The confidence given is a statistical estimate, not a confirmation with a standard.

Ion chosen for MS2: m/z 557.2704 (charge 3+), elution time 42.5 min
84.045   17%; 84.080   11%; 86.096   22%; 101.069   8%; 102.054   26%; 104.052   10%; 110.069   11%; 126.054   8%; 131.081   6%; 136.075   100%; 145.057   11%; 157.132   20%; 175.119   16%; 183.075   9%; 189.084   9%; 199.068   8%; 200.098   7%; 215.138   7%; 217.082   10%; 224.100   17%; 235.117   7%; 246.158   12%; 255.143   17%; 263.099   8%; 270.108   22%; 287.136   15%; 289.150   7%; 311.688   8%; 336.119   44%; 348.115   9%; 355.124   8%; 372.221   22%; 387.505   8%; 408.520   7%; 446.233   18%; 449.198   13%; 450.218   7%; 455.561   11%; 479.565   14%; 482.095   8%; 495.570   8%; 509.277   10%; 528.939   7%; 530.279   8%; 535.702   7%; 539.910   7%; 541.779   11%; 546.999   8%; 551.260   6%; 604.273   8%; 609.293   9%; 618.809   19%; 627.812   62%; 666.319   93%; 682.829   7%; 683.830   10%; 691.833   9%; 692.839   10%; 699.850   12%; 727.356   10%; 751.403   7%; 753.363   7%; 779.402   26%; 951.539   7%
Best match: ESAQDGMSIELHPGAK, probability 99%
Molecular formula: C69H112N20O26S; Calculated mass: 1668.7777 Da; Intensity explained: 36%; Cleavages seen: 9 of 15; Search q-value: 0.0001
Ion assignments: 372.221 is y(4) | 509.277 is y(5) | 255.143 is y(5)(2+) | 311.688 is y(6)(2+) | 751.403 is y(7) | 951.539 is y(9) | 541.779 is y(10)(2+) | 627.812 is y(12)(2+) | 691.833 is y(13)(2+) | 727.356 is y(14)(2+) | 217.082 is b(2) | 618.809 is y(12)-18(2+) | 682.829 is y(13)-18(2+) | 199.068 is b(2)-18 | 270.108 is b(3)-18 | 102.054 is a(1) | 189.084 is a(2) | 551.260 is precursor-18(3+) | 84.045 is imm. E-18 | 84.080 is imm. K-17 | 86.096 is imm. L/I | 101.069 is imm. Q | 104.052 is imm. M | 110.069 is imm. H
Likely also present: DGYLGYAEAR, 2+, precursor 557.76. Ions: 175.119 is y(1) | 336.119 is b(3) | 446.233 is y(4) | 449.198 is b(4) | 609.293 is y(5) | 666.319 is y(6) | 779.402 is y(7)

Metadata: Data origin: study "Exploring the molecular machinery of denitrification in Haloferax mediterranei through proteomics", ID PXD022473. Source organism: Haloferax mediterranei ATCC 33500. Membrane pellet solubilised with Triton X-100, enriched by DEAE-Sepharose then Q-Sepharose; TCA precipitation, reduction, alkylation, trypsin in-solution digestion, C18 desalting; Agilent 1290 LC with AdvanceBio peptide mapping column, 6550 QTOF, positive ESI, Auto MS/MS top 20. Sample details: strain: R-4 (ATCC 33500); material: membrane fraction (detergent micelles); genotype: wild type; treatment: anaerobic with 50 mM nitrate (denitrifying); time: 6 days anaerobic incubation; medium: 20% salt water with 0.5% yeast extract; extract: Triton X-100 solubilised membrane proteins; method: reversed-phase peptide LC, positive ESI QTOF, Auto MS/MS. Enzyme: trypsin. Fragmentation | CID.